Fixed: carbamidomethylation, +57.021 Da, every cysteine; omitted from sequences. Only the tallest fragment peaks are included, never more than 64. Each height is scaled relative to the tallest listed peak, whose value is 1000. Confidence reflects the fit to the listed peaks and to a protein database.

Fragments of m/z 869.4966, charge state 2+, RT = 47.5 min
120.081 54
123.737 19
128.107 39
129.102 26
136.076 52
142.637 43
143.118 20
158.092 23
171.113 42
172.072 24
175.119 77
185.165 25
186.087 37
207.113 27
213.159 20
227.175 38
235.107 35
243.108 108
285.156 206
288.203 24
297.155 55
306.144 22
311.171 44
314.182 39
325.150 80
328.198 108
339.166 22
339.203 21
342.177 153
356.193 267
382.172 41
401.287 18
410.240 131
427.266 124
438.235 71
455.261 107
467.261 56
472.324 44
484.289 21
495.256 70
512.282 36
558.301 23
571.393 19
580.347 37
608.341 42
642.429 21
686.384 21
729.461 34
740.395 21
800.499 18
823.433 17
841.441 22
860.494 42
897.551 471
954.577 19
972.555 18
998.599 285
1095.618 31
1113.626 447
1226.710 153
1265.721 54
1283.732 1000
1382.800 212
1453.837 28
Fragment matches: [(175.119, "y1"), (288.203, "y2"), (401.287, "y3"), (472.324, "y4"), (571.393, "y5"), (642.429, "y6"), (729.461, "y7"), (800.499, "y8"), (897.551, "y9"), (998.599, "y10"), (1113.626, "y11"), (1226.710, "y12"), (1283.732, "y13"), (1382.800, "y14"), (1453.837, "y15"), (171.113, "b2"), (285.156, "b3"), (356.193, "b4"), (455.261, "b5"), (512.282, "b6"), (740.395, "b8"), (841.441, "b9"), (158.092, "y1-NH3"), (1095.618, "y11-H2O"), (1265.721, "y13-H2O"), (339.166, "b4-NH3"), (438.235, "b5-NH3"), (495.256, "b6-NH3"), (608.341, "b7-NH3"), (823.433, "b9-H2O"), (143.118, "a2"), (328.198, "a4"), (427.266, "a5"), (484.289, "a6"), (860.494, "parent-H2O^2+"), (172.072, "int GN"), (186.087, "int NA"), (227.175, "int LL"), (243.108, "int GNA"), (342.177, "int GNAV")]
Peptide: IGNAVGLDTPASAVALLR
ID confidence: confident, 99%
Alternatives: none found
Modifications: none; Molecular formula: C76H132N22O24; Calculated mass: 1736.9785 Da; Precursor error: +0.1 ppm; Explained intensity: 83%; Backbone bonds with an ion: 16 of 17; Stretches of unproven order: I1-G2

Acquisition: The enzyme used for digestion was trypsin. MS/MS on Orbitrap Exploris 480, fragmentation by HCD.